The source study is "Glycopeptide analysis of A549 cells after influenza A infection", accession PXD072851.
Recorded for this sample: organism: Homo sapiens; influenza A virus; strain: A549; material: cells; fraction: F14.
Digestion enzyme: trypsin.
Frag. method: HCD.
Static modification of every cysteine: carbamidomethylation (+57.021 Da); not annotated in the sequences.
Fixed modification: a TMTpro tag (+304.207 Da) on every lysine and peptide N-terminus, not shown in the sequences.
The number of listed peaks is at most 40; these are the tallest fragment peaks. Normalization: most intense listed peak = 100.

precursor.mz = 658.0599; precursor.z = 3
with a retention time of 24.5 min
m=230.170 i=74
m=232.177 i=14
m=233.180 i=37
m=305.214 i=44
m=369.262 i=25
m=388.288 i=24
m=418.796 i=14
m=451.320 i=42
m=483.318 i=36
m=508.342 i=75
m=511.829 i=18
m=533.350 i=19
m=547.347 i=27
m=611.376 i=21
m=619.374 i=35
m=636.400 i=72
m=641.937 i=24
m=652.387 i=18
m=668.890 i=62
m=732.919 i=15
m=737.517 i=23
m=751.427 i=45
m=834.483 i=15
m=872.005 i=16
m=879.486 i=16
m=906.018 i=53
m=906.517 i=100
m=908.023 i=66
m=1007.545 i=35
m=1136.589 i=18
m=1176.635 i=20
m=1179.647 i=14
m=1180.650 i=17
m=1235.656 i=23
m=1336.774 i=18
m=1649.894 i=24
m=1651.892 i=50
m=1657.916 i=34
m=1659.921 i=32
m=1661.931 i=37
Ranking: {"KVEGAQN(deam)QGK": 0.99}
Calculated mass: 1971.1571 Da
Intensity explained: 50%
Bonds covered: 9 of 9
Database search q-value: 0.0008
Protein match: Ribosome-binding protein 1 (RRBP1, Q9P2E9)
Neutral mass: 1971.158 Da
Identified fragments: 305.214 (whole tag), 369.262 (b1++), 418.796 (b2++), 451.320 (y1), 483.318 (b3++), 508.342 (y2), 511.829 (b4++), 547.347 (b5++), 611.376 (b6++), 619.374 (y3-NH3), 636.400 (y3), 652.387 (p-NH3+++), 668.890 (b7++), 732.919 (b8++), 737.517 (b1), 751.427 (y4), 879.486 (y5), 1007.545 (y7), 1136.589 (y8), 1235.656 (y9), 1336.774 (b7)